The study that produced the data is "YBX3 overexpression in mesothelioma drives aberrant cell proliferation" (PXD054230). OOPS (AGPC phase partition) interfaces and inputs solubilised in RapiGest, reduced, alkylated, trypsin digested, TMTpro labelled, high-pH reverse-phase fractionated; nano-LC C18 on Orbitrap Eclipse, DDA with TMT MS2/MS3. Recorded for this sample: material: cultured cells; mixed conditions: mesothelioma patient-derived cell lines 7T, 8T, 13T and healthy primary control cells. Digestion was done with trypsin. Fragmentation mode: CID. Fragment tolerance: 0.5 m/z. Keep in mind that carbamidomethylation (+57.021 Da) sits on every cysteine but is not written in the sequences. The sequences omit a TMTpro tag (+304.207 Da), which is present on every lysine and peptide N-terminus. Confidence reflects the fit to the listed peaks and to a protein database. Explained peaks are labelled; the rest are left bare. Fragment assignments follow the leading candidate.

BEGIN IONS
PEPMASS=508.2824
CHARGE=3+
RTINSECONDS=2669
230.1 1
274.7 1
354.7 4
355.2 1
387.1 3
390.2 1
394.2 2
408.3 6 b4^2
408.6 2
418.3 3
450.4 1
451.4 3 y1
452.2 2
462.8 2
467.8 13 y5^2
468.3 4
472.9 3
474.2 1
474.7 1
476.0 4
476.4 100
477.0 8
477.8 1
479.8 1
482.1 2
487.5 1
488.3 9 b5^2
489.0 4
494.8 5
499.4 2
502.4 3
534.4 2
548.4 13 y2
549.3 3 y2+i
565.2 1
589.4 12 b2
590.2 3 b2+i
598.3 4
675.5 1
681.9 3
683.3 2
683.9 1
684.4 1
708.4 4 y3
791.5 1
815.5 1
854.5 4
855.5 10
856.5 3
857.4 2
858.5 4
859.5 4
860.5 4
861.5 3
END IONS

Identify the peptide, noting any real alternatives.
- FHPECPK	very strong

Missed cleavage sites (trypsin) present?
Missed cleavages: none.